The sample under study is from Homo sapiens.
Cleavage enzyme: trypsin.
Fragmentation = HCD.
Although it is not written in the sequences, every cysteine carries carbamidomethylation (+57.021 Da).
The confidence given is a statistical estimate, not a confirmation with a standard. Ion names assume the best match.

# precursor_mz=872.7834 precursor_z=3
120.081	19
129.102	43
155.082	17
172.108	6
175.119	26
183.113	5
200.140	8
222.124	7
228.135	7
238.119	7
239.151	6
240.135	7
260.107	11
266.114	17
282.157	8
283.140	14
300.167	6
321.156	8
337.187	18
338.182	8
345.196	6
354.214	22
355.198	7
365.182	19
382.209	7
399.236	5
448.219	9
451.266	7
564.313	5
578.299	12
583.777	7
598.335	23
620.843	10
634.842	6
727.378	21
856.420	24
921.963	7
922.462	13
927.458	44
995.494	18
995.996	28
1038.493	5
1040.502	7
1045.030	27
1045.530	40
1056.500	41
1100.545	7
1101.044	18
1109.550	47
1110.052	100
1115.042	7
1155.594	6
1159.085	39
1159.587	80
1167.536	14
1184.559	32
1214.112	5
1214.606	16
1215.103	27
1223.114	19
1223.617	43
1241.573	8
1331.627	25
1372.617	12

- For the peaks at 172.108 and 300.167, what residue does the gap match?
  Peak-to-peak difference 128.059; matches glutamine (Q), residue mass 128.059.

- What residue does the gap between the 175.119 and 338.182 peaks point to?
  Gap 163.063: tyrosine (Y), residue mass 163.063.

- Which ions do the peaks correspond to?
  - 175.119: y_1+ +R
- 338.182: y_2+ +Y
- 451.266: y_3+ +L
- 598.335: y_4+ +F
- 727.378: y_5+ +E
- 856.420: y_6+ +E
- 927.458: y_7+ +A
- 1056.500: y_8+ +E
- 1184.559: y_9+ +Q
- 1331.627: y_10+ +F
- 921.963: y_14++
- 995.494: y_15++ +F
- 1045.030: y_16++ +V
- 1109.550: y_17++ +E
- 1159.085: y_18++ +V
- 1223.114: y_19++ +Q
- 172.108: b_1+ +[Carbamyl]-K
- 300.167: b_2+ +Q
- 399.236: b_3+ +V
- 321.156: y_2-NH3+
- 1038.493: y_8-H2O+
- 1167.536: y_9-NH3+
- 583.777: y_9-H2O++
- 1100.545: y_17-H2O++
- 1101.044: y_17-NH3++
- 1214.112: y_19-H2O++
- 1214.606: y_19-NH3++
- 282.157: b_2-H2O+
- 283.140: b_2-NH3+
- 382.209: b_3-NH3+
- 1155.594: b_9-NH3+
- 578.299: b_9-NH3++
- 634.842: b_10-NH3++
- 200.140: internal QV-CO
- 228.135: internal QV
- 120.081: immonium F
- 922.462: y_14++ iso1
- 995.996: y_15++ iso1
- 1045.530: y_16++ iso1
- 1110.052: y_17++ iso1
- 1159.587: y_18++ iso1
- 1215.103: y_19-NH3++ iso1
- 1223.617: y_19++ iso1

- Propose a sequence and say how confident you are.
  [Carbamyl]-KQVEVFRQNLFQEAEEFLYR
Chance of being right: 99%

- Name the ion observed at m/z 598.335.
  mz=598.335; ion=y_4+; description=the last 4 residues (FLYR), charge 1+

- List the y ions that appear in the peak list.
  y1, y2, y3, y4, y5, y6, y7, y8, y9, y10, y14, y15, y16, y17, y18 and y19.